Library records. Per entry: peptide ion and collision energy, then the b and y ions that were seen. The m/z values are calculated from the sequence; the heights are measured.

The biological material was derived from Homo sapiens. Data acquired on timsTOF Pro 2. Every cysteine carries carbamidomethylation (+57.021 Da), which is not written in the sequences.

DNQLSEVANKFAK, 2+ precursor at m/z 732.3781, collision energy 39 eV
358.136[999] (b3)
993.536[922] (y9)
678.393[860] (y6)
777.462[738] (y7)
218.150[722] (y2)
471.220[338] (b4)
558.252[292] (b5)
906.504[269] (y8)
365.218[238] (y3)
857.400[238] (b8)
1317.643[215] (b12)
230.077[192] (b2)
493.313[192] (y4)
1106.620[177] (y10)
607.356[169] (y5)
786.363[85] (b7)

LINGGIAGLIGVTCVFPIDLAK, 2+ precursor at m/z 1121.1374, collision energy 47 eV
922.572[999] (b10)
227.175[679] (b2)
446.261[617] (y4)
1179.710[604] (b13)
1673.929[456] (y16)
656.398[432] (y6)
1062.565[382] (y9)
568.345[333] (b6)
1602.892[308] (y15)
803.466[247] (y7)
1078.662[148] (b12)
1262.681[123] (y11)

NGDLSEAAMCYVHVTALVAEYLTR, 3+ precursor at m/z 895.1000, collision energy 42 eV
568.819[999] (y10++)
752.394[903] (y6)
287.099[819] (b3)
963.484[808] (y16++)
1066.493[765] (b20++)
999.003[617] (y17++)
1099.043[563] (y19++)
341.182[542] (y5++)
1035.583[531] (y9)
1235.699[478] (y11)
851.462[436] (y7)
1199.101[414] (y21++)
1142.559[404] (y20++)
1372.758[404] (y12)
686.883[361] (y12++)
487.215[351] (b5)
1256.614[351] (y22++)
1136.631[287] (y10)
1034.521[234] (y18++)
687.294[138] (b7)
552.314[128] (y4)
681.357[117] (y5)

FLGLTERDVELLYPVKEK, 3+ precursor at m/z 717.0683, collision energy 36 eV
600.372[999] (y5)
945.023[670] (y16++)
637.343[574] (b11++)
1118.646[509] (y9)
495.305[464] (y8++)
763.435[432] (y6)
744.925[412] (y12++)
859.970[406] (y14++)
580.801[367] (b10++)
916.512[342] (y15++)
300.689[335] (y5++)
503.319[335] (y4)
1031.552[303] (b9)
876.519[258] (y7)
937.525[245] (b16++)
809.446[239] (y13++)
1002.046[232] (b17++)
431.265[226] (b4)
989.603[219] (y8)
666.874[200] (y11++)
404.250[187] (y3)
932.484[180] (b8)
1386.763[168] (b12)
1273.679[155] (b11)
318.181[142] (b3)
1160.595[142] (b10)
516.280[135] (b9++)
261.160[103] (b2)
1001.565[84] (y17++)
817.457[71] (b7)

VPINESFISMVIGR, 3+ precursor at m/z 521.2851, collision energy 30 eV
662.365[999] (y6)
575.333[735] (y5)
640.330[646] (b6)
444.293[323] (y4)
787.398[323] (b7)
232.140[294] (y2)

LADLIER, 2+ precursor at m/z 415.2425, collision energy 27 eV
530.330[999] (y4)
645.357[513] (y5)
716.394[452] (y6)
417.246[173] (y3)
413.239[155] (b4)
300.155[128] (b3)
304.162[115] (y2)

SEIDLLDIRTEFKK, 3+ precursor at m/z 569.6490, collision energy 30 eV
631.877[999] (y10++)
689.390[879] (y11++)
518.793[689] (y8++)
745.932[639] (y12++)
422.276[619] (y3)
445.193[480] (b4)
786.388[430] (b7)
921.552[390] (y7)
1036.579[380] (y8)
1149.663[340] (y9)
461.279[310] (y7++)
575.335[220] (y9++)
808.468[100] (y6)
1055.573[100] (b9)

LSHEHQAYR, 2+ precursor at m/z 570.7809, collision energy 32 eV
409.219[999] (y3)
674.337[575] (y5)
604.284[437] (b5)
803.379[412] (y6)
940.438[387] (y7)
338.182[362] (y2)
467.225[262] (b4)
732.342[162] (b6)
537.278[137] (y4)

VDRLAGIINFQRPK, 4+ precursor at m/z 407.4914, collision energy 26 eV
451.764[999] (y7++)
789.437[737] (y6)
528.325[694] (y4)
612.346[347] (b6)
614.346[212] (b11++)
484.288[203] (b4)
400.267[195] (y3)
675.394[102] (y5)
371.204[85] (b3)

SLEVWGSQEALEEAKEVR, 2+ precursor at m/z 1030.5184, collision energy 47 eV
615.314[999] (b5)
731.405[211] (y6)
429.234[101] (b4)
531.325[101] (y4)
1445.723[92] (y13)
1631.802[92] (y14)